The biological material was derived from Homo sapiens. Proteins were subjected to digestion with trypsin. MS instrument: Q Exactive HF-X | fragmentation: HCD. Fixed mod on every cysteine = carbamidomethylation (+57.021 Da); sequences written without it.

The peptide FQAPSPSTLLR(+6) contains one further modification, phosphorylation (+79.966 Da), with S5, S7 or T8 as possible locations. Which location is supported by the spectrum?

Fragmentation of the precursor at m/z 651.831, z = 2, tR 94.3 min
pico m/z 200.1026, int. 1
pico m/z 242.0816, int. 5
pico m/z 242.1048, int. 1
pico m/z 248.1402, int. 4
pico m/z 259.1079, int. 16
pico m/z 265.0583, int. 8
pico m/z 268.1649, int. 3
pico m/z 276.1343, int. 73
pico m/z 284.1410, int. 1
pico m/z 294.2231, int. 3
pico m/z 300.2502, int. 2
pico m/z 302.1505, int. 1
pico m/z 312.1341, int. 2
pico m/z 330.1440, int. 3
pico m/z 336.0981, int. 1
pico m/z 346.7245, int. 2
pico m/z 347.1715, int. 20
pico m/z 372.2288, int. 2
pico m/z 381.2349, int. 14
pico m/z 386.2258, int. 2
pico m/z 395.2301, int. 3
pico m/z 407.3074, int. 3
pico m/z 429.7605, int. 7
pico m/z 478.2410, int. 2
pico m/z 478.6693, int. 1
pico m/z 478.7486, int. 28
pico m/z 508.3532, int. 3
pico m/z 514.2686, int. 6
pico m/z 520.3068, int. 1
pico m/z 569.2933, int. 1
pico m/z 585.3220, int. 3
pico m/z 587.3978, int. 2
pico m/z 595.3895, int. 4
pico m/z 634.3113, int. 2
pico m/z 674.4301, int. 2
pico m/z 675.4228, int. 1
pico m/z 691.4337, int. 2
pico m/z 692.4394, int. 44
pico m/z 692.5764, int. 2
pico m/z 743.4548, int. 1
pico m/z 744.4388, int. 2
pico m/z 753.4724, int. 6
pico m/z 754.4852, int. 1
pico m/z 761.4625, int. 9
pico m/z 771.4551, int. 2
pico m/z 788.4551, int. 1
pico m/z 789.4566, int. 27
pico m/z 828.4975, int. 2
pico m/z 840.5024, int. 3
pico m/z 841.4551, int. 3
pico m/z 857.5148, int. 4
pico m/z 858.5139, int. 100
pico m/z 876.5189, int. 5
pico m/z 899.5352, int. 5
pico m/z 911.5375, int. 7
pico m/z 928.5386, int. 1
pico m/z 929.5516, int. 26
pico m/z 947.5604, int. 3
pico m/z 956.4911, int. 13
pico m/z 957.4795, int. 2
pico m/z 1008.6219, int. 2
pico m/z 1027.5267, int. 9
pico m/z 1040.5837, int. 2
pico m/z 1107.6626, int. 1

The site turns out to be S5: FQAPS(ph)PSTLLR(+6). Putting the modification on S5 matches y6(2+) at 346.7245, y5 at 595.3895 and y6 at 692.4394; putting it on S7 does not. The site that agrees with y4 at 508.3532, y5 at 595.3895 and y6 at 692.4394 is S5 and not T8.

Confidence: high
Labelled peaks:
294.2231,y2
407.3074,y3
508.3532,y4
595.3895,y5
692.4394,y6
346.7245,y6(2+)
956.4911,y8
478.7486,y8(2+)
1027.5267,y9
514.2686,y9(2+)
276.1343,b2
347.1715,b3
674.4301,y6-H2O
761.4625,y7-H3PO4
381.2349,y7-H3PO4(2+)
858.5139,y8-H3PO4
429.7605,y8-H3PO4(2+)
929.5516,y9-H3PO4
569.2933,y10-H2O(2+)
259.1079,b2-NH3
330.1440,b3-NH3
248.1402,a2
200.1026,int. QA
265.0583,int. PS(ph)
336.0981,int. APS(ph)